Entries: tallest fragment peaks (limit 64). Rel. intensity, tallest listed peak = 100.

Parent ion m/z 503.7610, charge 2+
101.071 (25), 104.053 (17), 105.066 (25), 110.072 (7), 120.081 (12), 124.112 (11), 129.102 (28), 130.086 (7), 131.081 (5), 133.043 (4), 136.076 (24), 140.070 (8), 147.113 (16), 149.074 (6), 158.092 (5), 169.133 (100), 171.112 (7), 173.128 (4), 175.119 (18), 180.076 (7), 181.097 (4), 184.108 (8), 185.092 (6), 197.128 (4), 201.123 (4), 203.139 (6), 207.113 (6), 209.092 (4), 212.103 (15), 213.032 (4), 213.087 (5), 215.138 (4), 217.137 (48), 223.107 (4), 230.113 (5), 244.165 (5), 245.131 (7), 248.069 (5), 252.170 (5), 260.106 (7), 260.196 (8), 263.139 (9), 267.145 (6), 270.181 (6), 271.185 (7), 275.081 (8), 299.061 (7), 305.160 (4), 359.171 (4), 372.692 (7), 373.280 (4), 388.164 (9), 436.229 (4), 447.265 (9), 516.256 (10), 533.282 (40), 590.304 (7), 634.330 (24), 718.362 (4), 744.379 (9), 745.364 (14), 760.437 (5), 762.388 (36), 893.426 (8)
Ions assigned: imm Q = 101.071; imm M = 104.053; imm F = 120.081; y1-NH3 = 158.092; y1 = 175.119; a2 = 217.137; b2 = 245.131; y4(2+) = 267.145; y2-NH3 = 305.160; int(PNF) = 359.171; y6-H2O(2+) = 372.692; y3 = 436.229; y4-NH3 = 516.256; y4 = 533.282; y5 = 634.330; y6-H2O = 744.379; y6-NH3 = 745.364; y6 = 762.388; y7 = 893.426
Best match: LMQTPNFR, very strong
Mods: none; Elemental formula: C44H71N13O12S; Share of listed intensity explained: 41%; Bonds covered: 6 of 7; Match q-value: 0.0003; Source protein: Glycerol-3-phosphate dehydrogenase [NAD(+)] (GPD1, A0A3Q2HV72); Organism: Equus caballus; Peptide ends: one end was not made by the enzyme; Stretches of unproven order: N6-F7

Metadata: The sample was taken from Equus caballus. The sample: material: synovial fluid; extract: ProteoMiner depleted. Protease used: trypsin. Data were collected on Q Exactive.